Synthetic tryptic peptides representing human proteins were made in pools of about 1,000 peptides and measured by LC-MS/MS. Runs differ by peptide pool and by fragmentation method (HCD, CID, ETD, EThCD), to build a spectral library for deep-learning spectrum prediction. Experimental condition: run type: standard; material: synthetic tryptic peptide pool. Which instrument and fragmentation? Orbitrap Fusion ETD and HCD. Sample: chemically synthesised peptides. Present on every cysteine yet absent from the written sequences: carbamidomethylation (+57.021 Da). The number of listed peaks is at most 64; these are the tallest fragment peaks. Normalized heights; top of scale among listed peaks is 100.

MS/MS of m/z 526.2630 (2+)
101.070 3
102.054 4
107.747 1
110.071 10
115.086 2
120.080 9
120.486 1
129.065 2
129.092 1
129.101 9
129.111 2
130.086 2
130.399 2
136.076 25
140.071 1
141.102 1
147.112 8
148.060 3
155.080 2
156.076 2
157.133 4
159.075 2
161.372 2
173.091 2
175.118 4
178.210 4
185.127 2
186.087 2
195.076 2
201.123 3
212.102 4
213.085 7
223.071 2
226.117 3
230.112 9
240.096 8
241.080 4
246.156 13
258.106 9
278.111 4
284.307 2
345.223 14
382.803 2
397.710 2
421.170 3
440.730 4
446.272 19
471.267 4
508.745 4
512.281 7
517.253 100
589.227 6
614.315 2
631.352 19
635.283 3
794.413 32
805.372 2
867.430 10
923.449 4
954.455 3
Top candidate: QEYNATVAR, 99%
Modified residues: none
Mass error: +1.9 ppm
Share of listed intensity explained: 70%
Bond coverage: 7 of 8
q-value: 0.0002
Specificity: one end was not made by the enzyme
Order not shown by the fragments: N4-A5
Marked peaks:
101.070,a1+
102.054,E immonium
129.111,R immonium
136.076,Y immonium
155.080,int. AT-H2O
173.091,int. AT
175.118,y1+
186.087,int. NA
201.123,int. TV
230.112,a2+
240.096,b2-H2O+
241.080,b2-NH3+
246.156,y2+
258.106,b2+
278.111,int. YN
345.223,y3+
397.710,y7++
421.170,b3+
446.272,y4+
517.253,precursor-H2O++
589.227,b5-NH3+
614.315,y6-NH3+
631.352,y6+
794.413,y7+
923.449,y8+